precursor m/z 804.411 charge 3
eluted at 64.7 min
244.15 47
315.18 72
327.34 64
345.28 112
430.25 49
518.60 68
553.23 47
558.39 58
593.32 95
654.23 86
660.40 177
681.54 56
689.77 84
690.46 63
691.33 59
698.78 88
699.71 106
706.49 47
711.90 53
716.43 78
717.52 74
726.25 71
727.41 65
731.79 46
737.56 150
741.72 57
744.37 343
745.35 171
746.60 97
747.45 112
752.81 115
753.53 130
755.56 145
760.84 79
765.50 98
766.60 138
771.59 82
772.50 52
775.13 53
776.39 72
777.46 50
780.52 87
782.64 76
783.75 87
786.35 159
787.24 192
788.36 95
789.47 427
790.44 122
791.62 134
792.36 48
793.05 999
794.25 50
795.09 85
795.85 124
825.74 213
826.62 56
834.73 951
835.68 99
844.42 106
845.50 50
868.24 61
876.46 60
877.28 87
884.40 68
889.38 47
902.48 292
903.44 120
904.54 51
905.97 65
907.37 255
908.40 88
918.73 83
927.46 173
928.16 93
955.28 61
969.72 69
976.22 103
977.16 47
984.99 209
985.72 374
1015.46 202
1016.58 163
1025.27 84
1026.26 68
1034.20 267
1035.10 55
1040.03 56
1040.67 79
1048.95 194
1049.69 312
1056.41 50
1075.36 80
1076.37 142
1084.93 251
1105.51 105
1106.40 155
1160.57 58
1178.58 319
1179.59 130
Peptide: NSLKDGEYPTKYLLEWETPK
Confidence in the match: 99%
Alternative assignments: -
Modifications: none; Calculated monoisotopic mass: 2410.2056 Da; Explained intensity: 49%; Measured neutral mass: 2410.211 Da
Peak annotations: 244.15 = y2+; 345.28 = y3+; 660.40 = y5+; 789.47 = y6+; 902.48 = y7+; 1015.46 = y8+; 1178.58 = y9+; 654.23 = y10++; 752.81 = y12++; 834.73 = y13++; 927.46 = y15++; 984.99 = y16++; 1048.95 = y17++; 737.56 = y18+++; 766.60 = y19+++; 315.18 = b3+; 558.39 = b5+; 744.37 = b7+; 907.37 = b8+; 553.23 = b10++; 698.78 = b12++; 755.56 = b13++; 876.46 = b15++; 969.72 = b16++; 1034.20 = b17++; 1084.93 = b18++; 884.40 = y7-H2O+; 1160.57 = y9-H2O+; 889.38 = b8-H2O+; 746.60 = b13-H2O++; 1105.51 = b10+ or y18++; 745.35 = b7+ iso1; 790.44 = y6+ iso1; 903.44 = y7+ iso1; 908.40 = b8+ iso1; 1016.58 = y8+ iso1; 1179.59 = y9+ iso1

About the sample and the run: This one is from Magallana gigas. The sample: material: gill mitochondria. The protein sample was treated with trypsin for digestion. Tandem mass spectra were obtained by CID. Low-resolution MS/MS; allow 0.5 m/z on fragment masses.